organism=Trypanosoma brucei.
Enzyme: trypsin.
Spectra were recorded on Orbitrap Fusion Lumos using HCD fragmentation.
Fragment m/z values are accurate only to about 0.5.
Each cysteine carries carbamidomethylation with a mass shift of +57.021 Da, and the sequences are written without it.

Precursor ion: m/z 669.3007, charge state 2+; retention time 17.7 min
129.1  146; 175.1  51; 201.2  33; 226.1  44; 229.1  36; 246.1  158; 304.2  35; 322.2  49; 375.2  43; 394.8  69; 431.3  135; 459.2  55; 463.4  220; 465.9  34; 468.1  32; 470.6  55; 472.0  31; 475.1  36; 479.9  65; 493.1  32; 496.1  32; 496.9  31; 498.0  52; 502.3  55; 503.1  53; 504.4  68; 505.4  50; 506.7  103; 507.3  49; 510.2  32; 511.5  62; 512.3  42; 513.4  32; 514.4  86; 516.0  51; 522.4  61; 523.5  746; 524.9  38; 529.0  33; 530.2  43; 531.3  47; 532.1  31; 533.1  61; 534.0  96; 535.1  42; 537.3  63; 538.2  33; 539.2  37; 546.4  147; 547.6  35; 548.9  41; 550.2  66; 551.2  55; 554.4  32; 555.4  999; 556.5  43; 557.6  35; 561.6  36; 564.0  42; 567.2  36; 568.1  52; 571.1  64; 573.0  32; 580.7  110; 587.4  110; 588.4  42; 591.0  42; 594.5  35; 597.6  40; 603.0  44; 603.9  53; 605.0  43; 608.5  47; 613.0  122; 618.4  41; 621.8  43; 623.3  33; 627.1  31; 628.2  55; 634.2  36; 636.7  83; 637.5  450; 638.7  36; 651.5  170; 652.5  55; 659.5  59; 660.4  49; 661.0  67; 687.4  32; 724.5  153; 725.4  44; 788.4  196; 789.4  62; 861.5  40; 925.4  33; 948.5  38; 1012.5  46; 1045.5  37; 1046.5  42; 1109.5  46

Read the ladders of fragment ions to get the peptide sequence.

The precursor appears at m/z 669.3007 with charge 2+; its neutral mass is 1336.587 Da.

y ladder, starting at 19.018 for water plus a proton, read from the C-terminus:
y1 175.1: +156.1 = R
y2 246.1: +71.0 = A
y3 375.2: +129.1 = E
y4 504.4: +129.2 = E
y5 651.5: +147.1 = a gap consistent with F, or M(+15.99)
y6 788.4: +136.9 = H
y7 925.4: +137.0 = H
y8 1012.5: +87.1 = S
y9 1109.5: +97.0 = P
MH+ exceeds the last y ion by 228.1, corresponding to a mass that would fit D + L/I, or E + V, or M + P, or N + N

b-ion ladder, read starting at the N-terminus, from a single proton (1.007):
b? 550.2: +549.2 = an open gap
b? 687.4: +137.2 = H

Combined: [gap 228.1]PSHH[gap 147.1]EEAR. These steps give only the mass of each gap.

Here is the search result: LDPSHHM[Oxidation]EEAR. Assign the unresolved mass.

Gap 228.1 -> LD (228.111)
Gap 147.1 -> M[Oxidation] (147.035)
Its calculated mass is 1336.583 Da, and the precursor gives 1336.587.

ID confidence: 99%
Assignments: y1 = 175.1; y2 = 246.1; y3 = 375.2; y4 = 504.4; y5 = 651.5; y6 = 788.4; y7 = 925.4; y7²⁺ = 463.4; y8 = 1012.5; y8²⁺ = 506.7; y9 = 1109.5; y9²⁺ = 555.4; y10²⁺ = 613.0; b5 = 550.2; b6 = 687.4; y9-H2O²⁺ = 546.4; a2 = 201.2; y5 13C = 652.5; y6 13C = 789.4